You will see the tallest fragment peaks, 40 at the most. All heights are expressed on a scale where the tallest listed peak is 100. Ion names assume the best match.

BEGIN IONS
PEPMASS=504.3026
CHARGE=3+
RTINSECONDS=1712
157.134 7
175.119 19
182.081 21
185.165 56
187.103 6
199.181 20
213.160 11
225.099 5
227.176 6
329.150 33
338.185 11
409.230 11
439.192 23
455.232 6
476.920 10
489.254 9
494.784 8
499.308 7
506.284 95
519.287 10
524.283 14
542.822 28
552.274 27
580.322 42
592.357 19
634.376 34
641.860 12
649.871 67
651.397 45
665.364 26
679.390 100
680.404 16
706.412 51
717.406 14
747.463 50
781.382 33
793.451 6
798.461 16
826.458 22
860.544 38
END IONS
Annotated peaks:
| m/z | ion |
|---|---|
| 175.119 | y1 +R |
| 409.230 | y3 +PH |
| 506.284 | y4 +P |
| 634.376 | y5 +K |
| 747.463 | y6 +L |
| 860.544 | y7 +L |
| 499.308 | y8++ +H |
| 542.822 | y9++ +S |
| 592.357 | y10++ +V |
| 649.871 | y11++ +D |
| 706.412 | y12++ +I |
| 213.160 | b2 +VI |
| 489.254 | y4-NH3 |
| 185.165 | a2 |
| 199.181 | internal LL-CO |
| 225.099 | internal SH |
| 227.176 | internal LL |
| 338.185 | internal SHL |
| 439.192 | internal DVSH |
Candidate sequences:
- VIDVSHLLKPPHR (prob. 99%)
PTMs: none
Monoisotopic mass: 1509.8780 Da
Matched intensity: 54%
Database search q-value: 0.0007
Neutral mass: 1509.886 Da
Residues the ladder does not order: P11-H12

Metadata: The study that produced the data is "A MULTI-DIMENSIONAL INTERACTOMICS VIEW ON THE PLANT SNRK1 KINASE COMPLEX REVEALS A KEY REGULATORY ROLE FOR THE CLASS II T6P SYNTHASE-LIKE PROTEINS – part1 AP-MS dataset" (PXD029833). Organism of origin: Arabidopsis thaliana. The protein sample was treated with trypsin for digestion.